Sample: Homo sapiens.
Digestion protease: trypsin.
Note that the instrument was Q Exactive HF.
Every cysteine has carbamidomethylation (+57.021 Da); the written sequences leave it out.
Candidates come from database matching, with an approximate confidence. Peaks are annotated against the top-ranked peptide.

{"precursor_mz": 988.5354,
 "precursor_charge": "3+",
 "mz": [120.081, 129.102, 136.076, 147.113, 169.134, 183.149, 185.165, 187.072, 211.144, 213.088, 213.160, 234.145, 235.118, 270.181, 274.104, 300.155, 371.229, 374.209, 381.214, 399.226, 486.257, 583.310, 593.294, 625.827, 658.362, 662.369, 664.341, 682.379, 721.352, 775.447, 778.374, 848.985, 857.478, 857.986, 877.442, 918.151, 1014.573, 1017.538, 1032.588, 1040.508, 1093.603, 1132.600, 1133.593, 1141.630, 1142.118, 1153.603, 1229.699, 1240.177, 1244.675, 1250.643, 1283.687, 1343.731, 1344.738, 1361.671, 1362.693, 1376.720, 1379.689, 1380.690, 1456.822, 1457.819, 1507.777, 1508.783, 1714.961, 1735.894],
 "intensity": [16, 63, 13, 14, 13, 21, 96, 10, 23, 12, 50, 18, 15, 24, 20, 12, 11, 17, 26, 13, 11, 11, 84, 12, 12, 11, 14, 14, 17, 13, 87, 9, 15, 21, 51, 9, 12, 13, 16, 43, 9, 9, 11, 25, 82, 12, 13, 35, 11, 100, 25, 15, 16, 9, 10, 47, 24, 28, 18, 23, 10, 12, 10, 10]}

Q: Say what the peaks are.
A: y1 (147.113); y2 (234.145); y3 (381.214); y5 (593.294); y7 (721.352); y8 (778.374); y9 (877.442); y10 (1040.508); y12 (1250.643); y12++ (625.827); y13 (1379.689); y14 (1507.777); b2 (213.160); b3 (270.181); b4 (399.226); b5 (486.257); b6 (583.310); b7 (682.379); b10 (1017.538); b12 (1229.699); b13 (1343.731); b14 (1456.822); b16++ (857.478); y1-H2O (129.102); y13-H2O (1361.671); y21-H2O++ (1132.600); b22-NH3++ (1142.118); b25-NH3++ (1283.687); a2 (185.165); a4 (371.229); int(PL-CO) (183.149); int(GE) (187.072); int(PL) (211.144); int(PD) (213.088); int(PH) (235.118); int(GES) (274.104); int(LGE) (300.155); int(PLY) (374.209); immonium F (120.081); immonium Y (136.076); b16++ isotope (857.986); b13 isotope (1344.738); y13 isotope (1380.690); b14 isotope (1457.819); y14 isotope (1508.783)

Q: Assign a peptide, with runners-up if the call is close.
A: VLGESPVPHTVLNLKEPLYVGGAPDFSK (very strong)